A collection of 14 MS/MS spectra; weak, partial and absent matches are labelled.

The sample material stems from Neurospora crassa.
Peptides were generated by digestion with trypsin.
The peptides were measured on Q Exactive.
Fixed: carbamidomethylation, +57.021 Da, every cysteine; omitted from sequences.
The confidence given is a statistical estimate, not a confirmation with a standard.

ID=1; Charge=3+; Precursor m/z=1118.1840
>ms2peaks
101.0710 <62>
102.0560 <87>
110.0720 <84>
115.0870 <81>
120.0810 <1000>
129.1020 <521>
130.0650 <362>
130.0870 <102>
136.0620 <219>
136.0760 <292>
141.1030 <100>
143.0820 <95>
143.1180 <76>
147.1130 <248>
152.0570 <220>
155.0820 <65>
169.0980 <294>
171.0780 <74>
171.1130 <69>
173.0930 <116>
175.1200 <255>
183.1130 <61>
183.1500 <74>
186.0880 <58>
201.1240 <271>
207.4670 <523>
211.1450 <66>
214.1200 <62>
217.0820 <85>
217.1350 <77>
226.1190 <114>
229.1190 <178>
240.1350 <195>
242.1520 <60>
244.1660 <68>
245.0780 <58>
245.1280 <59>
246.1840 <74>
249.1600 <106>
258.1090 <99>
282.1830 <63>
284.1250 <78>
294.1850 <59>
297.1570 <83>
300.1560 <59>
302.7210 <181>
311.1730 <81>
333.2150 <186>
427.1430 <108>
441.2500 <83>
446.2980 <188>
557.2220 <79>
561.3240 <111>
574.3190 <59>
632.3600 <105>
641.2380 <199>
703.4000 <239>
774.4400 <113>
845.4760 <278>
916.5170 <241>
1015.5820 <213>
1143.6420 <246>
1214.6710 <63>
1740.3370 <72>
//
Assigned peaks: none
Ranked matches: none found
Measured neutral mass: 3351.530 Da

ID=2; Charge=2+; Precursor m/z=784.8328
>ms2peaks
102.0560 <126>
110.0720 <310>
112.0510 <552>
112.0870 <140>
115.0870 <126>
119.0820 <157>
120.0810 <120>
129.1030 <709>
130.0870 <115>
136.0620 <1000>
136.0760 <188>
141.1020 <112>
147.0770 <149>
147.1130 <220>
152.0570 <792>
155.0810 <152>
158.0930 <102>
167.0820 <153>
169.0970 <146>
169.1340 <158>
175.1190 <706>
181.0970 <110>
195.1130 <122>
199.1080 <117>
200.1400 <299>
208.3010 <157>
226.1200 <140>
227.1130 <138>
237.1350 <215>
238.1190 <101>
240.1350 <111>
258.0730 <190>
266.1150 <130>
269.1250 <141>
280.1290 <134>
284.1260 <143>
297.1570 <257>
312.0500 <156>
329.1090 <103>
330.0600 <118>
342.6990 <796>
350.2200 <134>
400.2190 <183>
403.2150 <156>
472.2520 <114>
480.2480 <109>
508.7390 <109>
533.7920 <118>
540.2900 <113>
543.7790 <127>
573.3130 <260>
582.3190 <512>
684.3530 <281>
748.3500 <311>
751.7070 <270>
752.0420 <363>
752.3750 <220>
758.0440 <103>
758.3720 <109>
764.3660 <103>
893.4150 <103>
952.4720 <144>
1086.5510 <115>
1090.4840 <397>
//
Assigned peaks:
* 175.1190 = y1
* 403.2150 = y3
* 748.3500 = y6
* 508.7390 = y9++
* 158.0930 = y1-NH3
* 684.3530 = y6-CH4SO
* 952.4720 = y9-CH4SO
* 297.1570 = b3-H3PO4
* 200.1400 = a2
* 112.0870 = Imm-R-NH3
Ranked matches:
* NLS[Phospho]TGPGNPM[Oxidation]TPMR | tentative, 45%
* NLST[Phospho]GPGNPM[Oxidation]TPMR | tentative, 40%
The peaks do not settle the modification site.
Measured neutral mass: 1567.651 Da

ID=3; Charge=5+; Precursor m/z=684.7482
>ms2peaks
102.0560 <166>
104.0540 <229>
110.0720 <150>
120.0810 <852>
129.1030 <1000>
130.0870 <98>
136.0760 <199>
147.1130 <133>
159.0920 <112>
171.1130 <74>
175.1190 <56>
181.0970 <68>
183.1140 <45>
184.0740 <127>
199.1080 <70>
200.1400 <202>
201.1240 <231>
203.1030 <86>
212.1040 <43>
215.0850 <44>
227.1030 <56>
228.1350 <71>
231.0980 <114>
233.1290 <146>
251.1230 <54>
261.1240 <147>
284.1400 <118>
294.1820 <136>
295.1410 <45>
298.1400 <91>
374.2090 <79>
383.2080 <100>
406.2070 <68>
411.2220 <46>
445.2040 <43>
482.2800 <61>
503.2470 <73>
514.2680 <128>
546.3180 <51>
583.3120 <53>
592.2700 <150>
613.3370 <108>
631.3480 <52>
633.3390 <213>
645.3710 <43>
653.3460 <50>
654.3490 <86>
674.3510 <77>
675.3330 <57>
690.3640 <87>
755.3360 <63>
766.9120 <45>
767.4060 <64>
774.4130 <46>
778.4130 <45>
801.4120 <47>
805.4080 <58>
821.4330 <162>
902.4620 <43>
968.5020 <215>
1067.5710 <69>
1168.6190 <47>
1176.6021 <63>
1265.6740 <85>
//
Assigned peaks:
* 147.1130 = y1
* 294.1820 = y2
* 514.2680 = y4
* 613.3370 = y5
* 821.4330 = y7
* 411.2220 = y7++
* 968.5020 = y8
* 1067.5710 = y9
* 1168.6190 = y10
* 1265.6740 = y11
* 633.3390 = y11++
* 690.3640 = y12++
* 805.4080 = y14++
* 583.3120 = b5
* 654.3490 = b6
* 801.4120 = b7
* 902.4620 = b8
* 766.9120 = b13++
* 129.1030 = y1-H2O
* 130.0870 = y1-NH3
* 201.1240 = a2
* 171.1130 = int AV
* 181.0970 = int PT-H2O
* 199.1080 = int PT
* 203.1030 = int TE-CO
* 212.1040 = int NP
* 227.1030 = int PE
* 228.1350 = int AVG
* 231.0980 = int TE
* 233.1290 = int PY-CO
* 261.1240 = int PY
* 298.1400 = int PEA
* 374.2090 = int PYL
* 653.3460 = int PTVFHA
* 674.3510 = int PEAFTK
* 102.0560 = Imm-E
* 104.0540 = Imm-M
* 110.0720 = Imm-H
* 120.0810 = Imm-F
* 136.0760 = Imm-Y
Ranked matches:
* DIKPEAFTKPYLEFMTENPTVFHAVGYFK | confident, 99%
Theoretical neutral mass: 3418.6948 Da | Explained intensity: 77% | Bonds covered: 16 of 28 | Measured neutral mass: 3418.705 Da

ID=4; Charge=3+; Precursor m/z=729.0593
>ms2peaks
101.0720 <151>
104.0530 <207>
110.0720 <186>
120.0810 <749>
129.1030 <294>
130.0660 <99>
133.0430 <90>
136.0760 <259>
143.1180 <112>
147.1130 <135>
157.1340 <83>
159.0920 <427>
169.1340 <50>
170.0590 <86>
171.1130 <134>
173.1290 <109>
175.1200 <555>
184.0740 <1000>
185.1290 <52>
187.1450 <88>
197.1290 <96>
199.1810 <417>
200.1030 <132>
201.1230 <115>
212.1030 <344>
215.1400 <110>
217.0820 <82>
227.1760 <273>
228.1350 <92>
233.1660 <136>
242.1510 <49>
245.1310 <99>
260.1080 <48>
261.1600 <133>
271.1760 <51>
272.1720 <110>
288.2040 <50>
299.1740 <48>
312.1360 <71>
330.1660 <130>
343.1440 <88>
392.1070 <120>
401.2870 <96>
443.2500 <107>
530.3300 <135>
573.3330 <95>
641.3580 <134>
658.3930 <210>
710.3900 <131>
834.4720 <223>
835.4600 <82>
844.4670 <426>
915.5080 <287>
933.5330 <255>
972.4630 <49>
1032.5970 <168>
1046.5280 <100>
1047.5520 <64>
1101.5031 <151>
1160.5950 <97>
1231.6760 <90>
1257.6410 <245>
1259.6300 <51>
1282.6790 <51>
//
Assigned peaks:
* 175.1200 = y1
* 288.2040 = y2
* 401.2870 = y3
* 530.3300 = y4
* 658.3930 = y5
* 844.4670 = y6
* 915.5080 = y7
* 1160.5950 = y9
* 1257.6410 = y10
* 227.1760 = b2
* 443.2500 = b4
* 271.1760 = y2-NH3
* 641.3580 = y5-NH3
* 199.1810 = a2
* 330.1660 = int LSE
* 343.1440 = int PNM
* 101.0720 = Imm-Q
* 104.0530 = Imm-M
* 159.0920 = Imm-W
Ranked matches:
* LLSELMQIPNMAWQEIIR | confident, 99%
Theoretical neutral mass: 2184.1435 Da | Explained intensity: 37% | Bonds covered: 11 of 17 | Measured neutral mass: 2184.156 Da

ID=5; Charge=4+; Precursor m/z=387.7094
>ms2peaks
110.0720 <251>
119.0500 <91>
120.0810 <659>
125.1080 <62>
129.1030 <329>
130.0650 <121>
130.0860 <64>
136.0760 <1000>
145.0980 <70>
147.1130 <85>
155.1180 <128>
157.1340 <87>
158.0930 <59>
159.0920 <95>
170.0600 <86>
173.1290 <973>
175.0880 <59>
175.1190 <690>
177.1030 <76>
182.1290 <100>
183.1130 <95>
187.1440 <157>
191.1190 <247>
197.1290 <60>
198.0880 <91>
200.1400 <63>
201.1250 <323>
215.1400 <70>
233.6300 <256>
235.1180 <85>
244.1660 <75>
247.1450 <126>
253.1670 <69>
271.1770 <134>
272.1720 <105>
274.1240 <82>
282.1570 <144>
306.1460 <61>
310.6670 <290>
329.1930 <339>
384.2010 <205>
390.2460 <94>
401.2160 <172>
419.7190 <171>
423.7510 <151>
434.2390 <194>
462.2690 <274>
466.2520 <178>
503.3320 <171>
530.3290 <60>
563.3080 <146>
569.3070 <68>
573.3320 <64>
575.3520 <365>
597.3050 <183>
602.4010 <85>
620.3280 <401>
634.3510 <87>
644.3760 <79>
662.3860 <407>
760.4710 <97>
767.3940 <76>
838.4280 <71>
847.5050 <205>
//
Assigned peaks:
* 175.1190 = y1
* 272.1720 = y2
* 329.1930 = y3
* 466.2520 = y4
* 233.6300 = y4++
* 563.3080 = y5
* 282.1570 = y5++
* 620.3280 = y6
* 310.6670 = y6++
* 767.3940 = y7
* 384.2010 = y7++
* 838.4280 = y8
* 419.7190 = y8++
* 200.1400 = b2
* 271.1770 = b3
* 434.2390 = b4
* 597.3050 = b5
* 158.0930 = y1-NH3
* 182.1290 = b2-H2O
* 183.1130 = b2-NH3
* 253.1670 = b3-H2O
* 569.3070 = a5
* 235.1180 = int PH
* 306.1460 = int AAY
* 110.0720 = Imm-H
* 120.0810 = Imm-F
* 136.0760 = Imm-Y
Ranked matches:
* KAAYYIAFGPHGPR | confident, 99%
Theoretical neutral mass: 1546.8045 Da | Explained intensity: 51% | Bonds covered: 12 of 13 | Measured neutral mass: 1546.808 Da

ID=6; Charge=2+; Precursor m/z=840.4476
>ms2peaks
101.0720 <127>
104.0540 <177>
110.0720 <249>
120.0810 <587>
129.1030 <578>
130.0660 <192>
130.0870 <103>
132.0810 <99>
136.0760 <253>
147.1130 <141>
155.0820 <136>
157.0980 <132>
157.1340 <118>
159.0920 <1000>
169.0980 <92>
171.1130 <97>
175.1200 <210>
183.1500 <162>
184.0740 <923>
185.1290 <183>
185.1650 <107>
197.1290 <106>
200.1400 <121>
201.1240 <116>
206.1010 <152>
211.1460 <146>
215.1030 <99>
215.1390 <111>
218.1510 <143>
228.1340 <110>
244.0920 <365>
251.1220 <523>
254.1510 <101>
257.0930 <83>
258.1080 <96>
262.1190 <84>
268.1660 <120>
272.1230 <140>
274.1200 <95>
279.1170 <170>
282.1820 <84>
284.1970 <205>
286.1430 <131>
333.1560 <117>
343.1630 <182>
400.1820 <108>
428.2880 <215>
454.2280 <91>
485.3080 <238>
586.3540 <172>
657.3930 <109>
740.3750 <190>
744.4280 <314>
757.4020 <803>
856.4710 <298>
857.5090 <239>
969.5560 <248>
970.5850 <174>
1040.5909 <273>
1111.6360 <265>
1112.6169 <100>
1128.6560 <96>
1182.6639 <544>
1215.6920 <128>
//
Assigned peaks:
* 147.1130 = y1
* 218.1510 = y2
* 428.2880 = y4
* 485.3080 = y5
* 586.3540 = y6
* 657.3930 = y7
* 744.4280 = y8
* 857.5090 = y9
* 970.5850 = y10
* 1128.6560 = y12
* 1215.6920 = y13
* 279.1170 = b2
* 129.1030 = y1-H2O
* 130.0870 = y1-NH3
* 200.1400 = y2-H2O
* 201.1240 = y2-NH3
* 1111.6360 = y12-NH3
* 251.1220 = a2
* 268.1660 = int GPL
* 282.1820 = int PLA
* 104.0540 = Imm-M
* 120.0810 = Imm-F
* 159.0920 = Imm-W
Ranked matches:
* MFWSGTLLSATGPLAK | confident, 99%
Theoretical neutral mass: 1678.8753 Da | Explained intensity: 42% | Bonds covered: 12 of 15 | Measured neutral mass: 1678.881 Da

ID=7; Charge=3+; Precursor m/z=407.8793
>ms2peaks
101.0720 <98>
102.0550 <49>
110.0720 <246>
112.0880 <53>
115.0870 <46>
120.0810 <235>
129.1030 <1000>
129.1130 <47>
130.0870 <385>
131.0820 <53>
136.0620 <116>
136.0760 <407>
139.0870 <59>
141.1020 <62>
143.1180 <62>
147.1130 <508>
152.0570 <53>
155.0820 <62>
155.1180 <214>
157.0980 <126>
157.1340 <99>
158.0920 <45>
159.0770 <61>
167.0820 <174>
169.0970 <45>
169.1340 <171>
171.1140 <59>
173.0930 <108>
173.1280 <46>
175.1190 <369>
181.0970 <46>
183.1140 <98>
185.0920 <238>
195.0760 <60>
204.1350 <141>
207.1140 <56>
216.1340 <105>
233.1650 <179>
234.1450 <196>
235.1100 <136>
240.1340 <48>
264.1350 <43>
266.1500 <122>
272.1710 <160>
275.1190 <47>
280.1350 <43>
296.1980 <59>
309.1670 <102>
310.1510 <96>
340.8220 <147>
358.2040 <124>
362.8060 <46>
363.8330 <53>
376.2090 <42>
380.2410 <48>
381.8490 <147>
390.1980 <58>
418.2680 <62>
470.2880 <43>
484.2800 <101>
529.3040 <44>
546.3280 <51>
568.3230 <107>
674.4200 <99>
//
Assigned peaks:
* 147.1130 = y1
* 234.1450 = y2
* 418.2680 = y4
* 546.3280 = y5
* 674.4200 = y6
* 185.0920 = b2
* 129.1030 = y1-H2O
* 130.0870 = y1-NH3
* 216.1340 = y2-H2O
* 529.3040 = y5-NH3
* 470.2880 = y9-H3PO4++
* 167.0820 = b2-H2O
* 157.0980 = a2
* 101.0720 = Imm-Q
Ranked matches:
* SPS[Phospho]PVKQALSK | fairly confident, 90%
* S[Phospho]PSPVKQALSK | doubtful, 5%
The peaks do not settle the modification site.
Theoretical neutral mass: 1220.6166 Da | Explained intensity: 38% | Bonds covered: 6 of 10 | Measured neutral mass: 1220.616 Da

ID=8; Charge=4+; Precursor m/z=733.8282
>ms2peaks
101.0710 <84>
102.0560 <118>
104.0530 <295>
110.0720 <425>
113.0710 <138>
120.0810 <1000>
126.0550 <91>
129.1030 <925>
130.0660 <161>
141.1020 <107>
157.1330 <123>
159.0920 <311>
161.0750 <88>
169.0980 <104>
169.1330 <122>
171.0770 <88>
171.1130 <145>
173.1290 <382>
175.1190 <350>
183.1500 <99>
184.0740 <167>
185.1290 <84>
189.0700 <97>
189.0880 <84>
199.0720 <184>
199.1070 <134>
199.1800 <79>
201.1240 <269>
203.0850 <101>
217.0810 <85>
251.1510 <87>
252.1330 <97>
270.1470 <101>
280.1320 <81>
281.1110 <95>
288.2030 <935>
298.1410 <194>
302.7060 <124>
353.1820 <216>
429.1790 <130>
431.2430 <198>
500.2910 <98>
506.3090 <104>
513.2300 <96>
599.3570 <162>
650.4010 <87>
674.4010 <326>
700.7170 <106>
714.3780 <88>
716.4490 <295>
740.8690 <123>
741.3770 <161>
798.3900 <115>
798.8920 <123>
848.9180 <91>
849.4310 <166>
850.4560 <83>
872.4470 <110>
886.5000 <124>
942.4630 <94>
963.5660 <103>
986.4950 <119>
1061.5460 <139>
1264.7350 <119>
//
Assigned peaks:
* 175.1190 = y1
* 506.3090 = y4
* 716.4490 = y6
* 199.1070 = b2
* 270.1470 = b3
* 513.2300 = b5
* 252.1330 = b3-H2O
* 171.1130 = a2
* 280.1320 = int APE-H2O
* 298.1410 = int APE
* 101.0710 = Imm-Q
* 102.0560 = Imm-E
* 110.0720 = Imm-H
* 120.0810 = Imm-F
Ranked matches:
* TPANEPPPSHAPEHNS[Phospho]DQDDPLALFR | doubtful, 30%
* TPANEPPPS[Phospho]HAPEHNSDQDDPLALFR | doubtful, 25%
The peaks do not settle the modification site.
Measured neutral mass: 2931.284 Da

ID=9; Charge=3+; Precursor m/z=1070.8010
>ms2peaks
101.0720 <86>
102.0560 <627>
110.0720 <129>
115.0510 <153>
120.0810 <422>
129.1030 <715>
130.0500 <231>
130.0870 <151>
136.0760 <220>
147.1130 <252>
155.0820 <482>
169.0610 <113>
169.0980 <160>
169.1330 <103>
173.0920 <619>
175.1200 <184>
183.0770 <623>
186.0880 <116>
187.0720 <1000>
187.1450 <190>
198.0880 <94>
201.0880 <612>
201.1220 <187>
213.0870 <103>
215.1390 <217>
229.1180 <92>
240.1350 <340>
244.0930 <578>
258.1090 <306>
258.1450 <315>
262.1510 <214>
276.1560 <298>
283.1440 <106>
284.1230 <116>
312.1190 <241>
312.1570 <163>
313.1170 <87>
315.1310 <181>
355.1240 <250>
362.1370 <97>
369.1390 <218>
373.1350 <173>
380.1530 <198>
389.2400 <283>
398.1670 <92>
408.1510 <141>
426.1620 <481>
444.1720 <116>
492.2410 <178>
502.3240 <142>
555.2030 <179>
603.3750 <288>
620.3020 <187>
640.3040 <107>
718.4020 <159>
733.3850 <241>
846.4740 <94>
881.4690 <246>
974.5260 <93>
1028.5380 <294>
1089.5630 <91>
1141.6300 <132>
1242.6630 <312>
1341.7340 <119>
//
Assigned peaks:
* 147.1130 = y1
* 276.1560 = y2
* 389.2400 = y3
* 502.3240 = y4
* 603.3750 = y5
* 718.4020 = y6
* 881.4690 = y7
* 1028.5380 = y8
* 1141.6300 = y9
* 1242.6630 = y10
* 1341.7340 = y11
* 201.0880 = b2
* 444.1720 = b5
* 129.1030 = y1-H2O
* 130.0870 = y1-NH3
* 258.1450 = y2-H2O
* 183.0770 = b2-H2O
* 312.1190 = b3-H2O
* 369.1390 = b4-H2O
* 426.1620 = b5-H2O
* 555.2030 = b6-H2O
* 102.0560 = a1
* 173.0920 = a2
* 115.0510 = int GG
* 169.0610 = int EG-H2O
* 186.0880 = int NA
* 187.0720 = int EG
* 187.1450 = int TL-CO
* 201.1220 = int VT
* 215.1390 = int TL
* 244.0930 = int EGG
* 258.1090 = int AEG
* 315.1310 = int AEGG
* 373.1350 = int EGGE
* 120.0810 = Imm-F
* 136.0760 = Imm-Y
Ranked matches:
* EAEGGEAGS[Phospho]DADEEEKNAVTLFYDTLIEK | fairly confident, 90%
Theoretical neutral mass: 3209.3813 Da | Explained intensity: 72% | Bonds covered: 13 of 28 | Measured neutral mass: 3209.381 Da

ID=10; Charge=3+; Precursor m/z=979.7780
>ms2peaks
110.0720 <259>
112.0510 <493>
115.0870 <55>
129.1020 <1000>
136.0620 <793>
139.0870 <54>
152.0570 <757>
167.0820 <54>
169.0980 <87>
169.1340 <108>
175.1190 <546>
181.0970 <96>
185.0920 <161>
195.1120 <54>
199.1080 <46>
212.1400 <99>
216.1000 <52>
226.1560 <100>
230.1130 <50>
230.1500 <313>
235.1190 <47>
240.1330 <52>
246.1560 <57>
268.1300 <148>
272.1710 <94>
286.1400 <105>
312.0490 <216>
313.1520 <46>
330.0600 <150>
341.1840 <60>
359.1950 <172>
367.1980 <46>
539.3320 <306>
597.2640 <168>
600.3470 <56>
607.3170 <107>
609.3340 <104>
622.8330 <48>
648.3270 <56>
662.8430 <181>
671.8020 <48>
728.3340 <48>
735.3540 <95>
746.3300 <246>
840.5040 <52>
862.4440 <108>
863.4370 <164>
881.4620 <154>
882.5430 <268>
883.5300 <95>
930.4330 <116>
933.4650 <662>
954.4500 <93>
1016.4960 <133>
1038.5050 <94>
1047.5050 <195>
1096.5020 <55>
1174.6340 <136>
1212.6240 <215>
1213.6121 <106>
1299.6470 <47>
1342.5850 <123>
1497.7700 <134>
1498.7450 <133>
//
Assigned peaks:
* 175.1190 = y1
* 648.3270 = y6
* 735.3540 = y7
* 933.4650 = y9
* 1096.5020 = y21++
* 230.1500 = b2
* 359.1950 = b3
* 746.3300 = b7
* 930.4330 = b9
* 1342.5850 = b13
* 671.8020 = b13++
* 1016.4960 = y10-H3PO4
* 1212.6240 = y12-H3PO4
* 1299.6470 = y13-H3PO4
* 1497.7700 = y15-H3PO4
* 1047.5050 = y21-H3PO4++
* 212.1400 = b2-H2O
* 341.1840 = b3-H2O
* 728.3340 = b7-H2O
* 268.1300 = int PTS-H2O
* 286.1400 = int PTS
* 597.2640 = int PSSTSH
* 110.0720 = Imm-H
Ranked matches:
* TKEGNTDPSSTSHPTSPVT[Phospho]PTSASSLDR | fairly confident, 90%
Theoretical neutral mass: 2936.3037 Da | Explained intensity: 37% | Bonds covered: 9 of 27 | Measured neutral mass: 2936.312 Da

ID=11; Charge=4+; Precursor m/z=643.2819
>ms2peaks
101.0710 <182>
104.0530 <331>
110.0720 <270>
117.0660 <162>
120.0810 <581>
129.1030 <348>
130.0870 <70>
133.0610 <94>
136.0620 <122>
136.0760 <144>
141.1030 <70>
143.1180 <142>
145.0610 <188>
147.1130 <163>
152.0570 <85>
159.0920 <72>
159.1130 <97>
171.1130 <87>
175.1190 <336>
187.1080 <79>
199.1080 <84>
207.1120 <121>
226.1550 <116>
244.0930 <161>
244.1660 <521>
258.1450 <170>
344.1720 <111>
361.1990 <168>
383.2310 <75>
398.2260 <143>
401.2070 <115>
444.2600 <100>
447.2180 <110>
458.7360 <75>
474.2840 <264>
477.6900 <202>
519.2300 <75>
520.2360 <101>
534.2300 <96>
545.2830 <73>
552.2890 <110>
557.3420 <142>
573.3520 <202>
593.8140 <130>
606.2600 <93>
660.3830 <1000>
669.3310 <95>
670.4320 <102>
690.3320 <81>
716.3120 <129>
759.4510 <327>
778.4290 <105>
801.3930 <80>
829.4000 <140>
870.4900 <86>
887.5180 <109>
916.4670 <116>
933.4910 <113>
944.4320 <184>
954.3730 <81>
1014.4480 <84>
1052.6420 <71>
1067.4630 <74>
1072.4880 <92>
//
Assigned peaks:
* 147.1130 = y1
* 244.1660 = y2
* 447.2180 = y7++
* 145.0610 = b2
* 258.1450 = b3
* 606.2600 = b11++
* 129.1030 = y1-H2O
* 130.0870 = y1-NH3
* 226.1550 = y2-H2O
* 398.2260 = y7-H3PO4++
* 117.0660 = a2
* 101.0710 = Imm-Q
* 110.0720 = Imm-H
* 120.0810 = Imm-F
Ranked matches:
* SGIFSSHHDDQLVSS[Phospho]PSQRT[Phospho]PK | tentative, 45%
* SGIFSSHHDDQLVS[Phospho]SPSQRT[Phospho]PK | doubtful, 20%
* SGIFSSHHDDQLVSS[Phospho]PS[Phospho]QRTPK | doubtful, 15%
* SGIFSSHHDDQLVS[Phospho]SPS[Phospho]QRTPK | doubtful, 5%
The peaks do not settle the modification site.
Measured neutral mass: 2569.098 Da

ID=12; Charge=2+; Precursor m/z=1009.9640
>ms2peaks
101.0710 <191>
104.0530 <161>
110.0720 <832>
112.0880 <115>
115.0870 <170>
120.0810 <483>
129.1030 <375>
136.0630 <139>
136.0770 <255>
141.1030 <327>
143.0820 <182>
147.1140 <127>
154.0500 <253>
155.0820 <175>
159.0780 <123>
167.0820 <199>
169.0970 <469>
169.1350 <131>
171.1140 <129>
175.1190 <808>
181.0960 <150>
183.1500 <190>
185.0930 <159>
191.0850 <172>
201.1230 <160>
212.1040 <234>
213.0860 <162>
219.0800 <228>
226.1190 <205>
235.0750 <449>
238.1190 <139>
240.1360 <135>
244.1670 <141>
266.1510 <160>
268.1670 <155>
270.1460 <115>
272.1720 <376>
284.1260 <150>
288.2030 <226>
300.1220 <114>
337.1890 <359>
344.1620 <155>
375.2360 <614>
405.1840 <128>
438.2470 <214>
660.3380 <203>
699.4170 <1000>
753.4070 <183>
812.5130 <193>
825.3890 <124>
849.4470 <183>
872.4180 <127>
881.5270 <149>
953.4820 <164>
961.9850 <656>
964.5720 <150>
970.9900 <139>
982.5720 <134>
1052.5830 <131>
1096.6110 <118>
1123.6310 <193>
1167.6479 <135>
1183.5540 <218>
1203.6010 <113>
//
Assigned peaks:
* 175.1190 = y1
* 288.2030 = y2
* 375.2360 = y3
* 699.4170 = y6
* 812.5130 = y7
* 235.0750 = b2
* 405.1840 = b4
* 881.5270 = y8-H3PO4
* 982.5720 = y9-H3PO4
* 1096.6110 = y10-H3PO4
* 1167.6479 = y11-H3PO4
* 104.0530 = Imm-M
* 112.0880 = Imm-R-NH3
Ranked matches:
* SM[Oxidation]LGMSMANTS[Phospho]LPNISLR | fairly confident, 90%
* SM[Oxidation]LGMSMANT[Phospho]SLPNISLR | doubtful, 5%
The peaks do not settle the modification site.
Theoretical neutral mass: 2017.9036 Da | Explained intensity: 28% | Bonds covered: 7 of 17 | Measured neutral mass: 2017.913 Da

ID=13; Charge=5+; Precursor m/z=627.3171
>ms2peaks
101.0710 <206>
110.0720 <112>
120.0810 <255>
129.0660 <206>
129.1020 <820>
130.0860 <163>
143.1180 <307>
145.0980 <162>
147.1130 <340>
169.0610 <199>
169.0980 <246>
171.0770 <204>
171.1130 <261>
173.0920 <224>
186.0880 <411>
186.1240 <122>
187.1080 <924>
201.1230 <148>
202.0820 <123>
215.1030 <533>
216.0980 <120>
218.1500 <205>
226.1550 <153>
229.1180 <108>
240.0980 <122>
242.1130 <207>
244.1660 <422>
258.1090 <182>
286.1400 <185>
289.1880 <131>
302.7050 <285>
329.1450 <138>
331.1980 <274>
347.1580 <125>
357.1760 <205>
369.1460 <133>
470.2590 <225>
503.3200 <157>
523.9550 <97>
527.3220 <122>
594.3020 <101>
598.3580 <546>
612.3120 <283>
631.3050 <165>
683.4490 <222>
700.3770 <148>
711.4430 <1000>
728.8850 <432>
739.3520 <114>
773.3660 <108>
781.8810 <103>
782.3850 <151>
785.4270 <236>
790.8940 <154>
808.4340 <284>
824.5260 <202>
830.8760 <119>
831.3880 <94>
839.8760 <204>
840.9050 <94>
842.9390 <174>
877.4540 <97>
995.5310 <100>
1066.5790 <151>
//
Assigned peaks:
* 147.1130 = y1
* 244.1660 = y2
* 331.1980 = y3
* 612.3120 = y6
* 808.4340 = y8
* 631.3050 = y12++
* 839.8760 = y16++
* 527.3220 = b5
* 598.3580 = b6
* 711.4430 = b7
* 824.5260 = b8
* 129.1020 = y1-H2O
* 130.0860 = y1-NH3
* 226.1550 = y2-H2O
* 594.3020 = y6-H2O
* 877.4540 = y9-H3PO4
* 790.8940 = y16-H3PO4++
* 830.8760 = y16-H2O++
* 683.4490 = a7
* 286.1400 = int GLD
* 347.1580 = int SSTA
* 357.1760 = int GLDA
* 101.0710 = Imm-Q
* 110.0720 = Imm-H
Ranked matches:
* KLGLDAILGQSSTAVSNTDGKTS[Phospho]PVGSHSPK | leaning, 80%
* KLGLDAILGQSSTAVSNTDGKT[Phospho]SPVGSHSPK | doubtful, 5%
The peaks do not settle the modification site.
Measured neutral mass: 3131.549 Da

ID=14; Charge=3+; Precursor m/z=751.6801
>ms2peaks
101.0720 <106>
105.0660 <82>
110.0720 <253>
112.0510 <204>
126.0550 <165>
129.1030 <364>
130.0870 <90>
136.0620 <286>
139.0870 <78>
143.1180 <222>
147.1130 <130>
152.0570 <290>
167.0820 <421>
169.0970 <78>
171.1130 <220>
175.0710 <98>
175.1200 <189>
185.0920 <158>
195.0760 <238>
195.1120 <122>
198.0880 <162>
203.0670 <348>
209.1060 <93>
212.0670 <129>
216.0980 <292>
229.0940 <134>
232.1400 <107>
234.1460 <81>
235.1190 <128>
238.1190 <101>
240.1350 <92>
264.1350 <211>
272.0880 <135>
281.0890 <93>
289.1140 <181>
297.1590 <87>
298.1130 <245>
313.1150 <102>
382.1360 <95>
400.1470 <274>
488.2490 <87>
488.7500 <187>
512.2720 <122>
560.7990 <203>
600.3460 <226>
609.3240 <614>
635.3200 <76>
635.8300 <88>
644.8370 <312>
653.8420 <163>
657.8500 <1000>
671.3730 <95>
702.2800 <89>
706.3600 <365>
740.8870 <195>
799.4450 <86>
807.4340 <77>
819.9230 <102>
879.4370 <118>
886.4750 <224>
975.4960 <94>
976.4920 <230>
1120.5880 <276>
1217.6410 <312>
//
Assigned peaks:
* 175.1200 = y1
* 600.3460 = y6
* 799.4450 = y8
* 886.4750 = y9
* 512.2720 = y10++
* 1120.5880 = y11
* 560.7990 = y11++
* 1217.6410 = y12
* 609.3240 = y12++
* 657.8500 = y13++
* 203.0670 = b2
* 740.8870 = y15-H3PO4++
* 819.9230 = y17-H3PO4++
* 272.0880 = b3-H2O
* 400.1470 = b4-H2O
* 175.0710 = a2
* 297.1590 = int QAP
* 101.0720 = Imm-Q
* 110.0720 = Imm-H
Ranked matches:
* SDSQVSAPS[Phospho]PPPHSQAPGGLTR | fairly confident, 95%
Theoretical neutral mass: 2252.0223 Da | Explained intensity: 40% | Bonds covered: 9 of 21 | Measured neutral mass: 2252.018 Da